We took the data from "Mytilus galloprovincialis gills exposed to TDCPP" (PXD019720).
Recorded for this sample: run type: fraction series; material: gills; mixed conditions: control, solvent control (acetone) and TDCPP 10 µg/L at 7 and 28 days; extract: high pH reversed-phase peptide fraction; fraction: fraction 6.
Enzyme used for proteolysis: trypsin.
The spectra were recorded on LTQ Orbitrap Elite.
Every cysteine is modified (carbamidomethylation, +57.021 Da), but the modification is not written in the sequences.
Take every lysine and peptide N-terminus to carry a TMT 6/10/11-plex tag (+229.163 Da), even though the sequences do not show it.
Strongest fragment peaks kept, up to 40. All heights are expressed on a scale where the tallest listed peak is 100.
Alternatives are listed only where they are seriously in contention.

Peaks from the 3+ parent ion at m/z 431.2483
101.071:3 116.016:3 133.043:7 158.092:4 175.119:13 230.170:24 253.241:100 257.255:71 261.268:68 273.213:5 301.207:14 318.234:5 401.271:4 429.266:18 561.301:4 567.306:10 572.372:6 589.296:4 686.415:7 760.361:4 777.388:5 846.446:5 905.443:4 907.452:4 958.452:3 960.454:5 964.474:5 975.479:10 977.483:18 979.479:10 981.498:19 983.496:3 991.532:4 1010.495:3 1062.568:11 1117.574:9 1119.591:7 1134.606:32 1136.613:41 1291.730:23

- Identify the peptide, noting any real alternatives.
  AQCNGKR (prob. 0.99)

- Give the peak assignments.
  230.170 tag ion | 1291.730 precursor | 429.266 b2 | 301.207 b1 | 175.119 y1 | 133.043 C(cam) immonium | 686.415 y4-NH3 | 572.372 y3-NH3 | 273.213 a1 | 846.446 y5-NH3 | 589.296 b3 | 991.532 y6 | 158.092 y1-NH3 | 760.361 b5 | 401.271 a2 | 561.301 a3 | 101.071 Q immonium